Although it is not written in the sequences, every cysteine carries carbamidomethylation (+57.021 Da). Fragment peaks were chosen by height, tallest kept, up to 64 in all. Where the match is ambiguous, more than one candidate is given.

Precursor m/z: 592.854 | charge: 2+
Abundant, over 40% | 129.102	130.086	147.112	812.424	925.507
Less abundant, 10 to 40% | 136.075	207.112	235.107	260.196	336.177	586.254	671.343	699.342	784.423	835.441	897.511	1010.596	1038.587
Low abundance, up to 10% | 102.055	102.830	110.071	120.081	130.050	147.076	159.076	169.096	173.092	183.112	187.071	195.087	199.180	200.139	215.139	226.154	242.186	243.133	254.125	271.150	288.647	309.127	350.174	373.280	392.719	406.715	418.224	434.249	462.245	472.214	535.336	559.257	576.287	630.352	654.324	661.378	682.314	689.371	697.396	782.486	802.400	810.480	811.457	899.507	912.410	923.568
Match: DAERNLLLIK, 99%
Elemental formula: C52H93N15O16 | Calculated monoisotopic mass: 1183.6925 Da | Cleavages seen: 8 of 9 | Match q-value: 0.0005 | Protein: Large ribosomal subunit protein uL3 (rplC, P42920) | Residues: 180-189 | Measured neutral mass: 1183.693 Da | Peptide ends: one end was not made by the enzyme | Residues the ladder does not order: E3-R4
What each peak is: 102.055 -> E immonium, 129.102 -> y1-H2O, 130.086 -> y1-NH3, 147.112 -> y1, 159.076 -> a2, 187.071 -> b2, 242.186 -> y2-H2O, 260.196 -> y2, 271.150 -> internal RN, 350.174 -> b6 2+, 373.280 -> y3, 406.715 -> b7 2+, 472.214 -> b4, 535.336 -> y9 2+, 586.254 -> b5, 671.343 -> a6, 682.314 -> b6-NH3, 699.342 -> b6, 812.424 -> b7, 897.511 -> a8, 925.507 -> b8, 1010.596 -> a9, 1038.587 -> b9

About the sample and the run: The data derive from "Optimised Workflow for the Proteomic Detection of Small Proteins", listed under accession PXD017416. Species sampled: Bacillus subtilis subsp. subtilis str. 168. Enzyme used for proteolysis: trypsin. Method used for fragmentation: HCD.